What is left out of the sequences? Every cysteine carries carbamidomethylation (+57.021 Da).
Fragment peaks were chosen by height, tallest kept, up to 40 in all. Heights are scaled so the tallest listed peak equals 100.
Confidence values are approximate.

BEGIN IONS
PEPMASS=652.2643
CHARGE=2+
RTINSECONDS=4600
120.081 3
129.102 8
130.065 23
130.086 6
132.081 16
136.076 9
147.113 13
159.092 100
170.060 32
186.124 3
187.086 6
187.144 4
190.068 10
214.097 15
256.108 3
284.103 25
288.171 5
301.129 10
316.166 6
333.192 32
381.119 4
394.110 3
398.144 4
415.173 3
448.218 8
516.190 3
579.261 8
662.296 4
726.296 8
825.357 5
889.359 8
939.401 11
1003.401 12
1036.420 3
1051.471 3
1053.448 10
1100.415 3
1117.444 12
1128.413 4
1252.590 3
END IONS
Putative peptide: WNNYM[Oxidation]MDWK [95%]
Monoisotopic mass: 1302.5162 Da
Precursor mass error: -1.6 ppm
Bonds covered: 8 of 8
Protein: Cholinesterase (BCHE, P06276)
Protein positions: 578-586
Taxon: Homo sapiens
Order taken from the database: none
Explained peaks:
129.102 y1-H2O
130.086 y1-NH3
136.076 Imm-Y
147.113 y1
159.092 Imm-W
284.103 b2-NH3
301.129 b2
316.166 y2-NH3
333.192 y2
394.110 int M[Oxidation]MD
398.144 b3-NH3
415.173 b3
448.218 y3
579.261 y4
662.296 y5-CH4SO
726.296 y5
825.357 y6-CH4SO
889.359 y6
939.401 y7-CH4SO
1003.401 y7
1053.448 y8-CH4SO
1100.415 y8-NH3
1117.444 y8

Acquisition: The sample was prepared from Homo sapiens. Sample details: extract: depleted plasma, basic reversed-phase peptide fraction; fraction: 2. Proteolysis was carried out with trypsin. These are HCD spectra.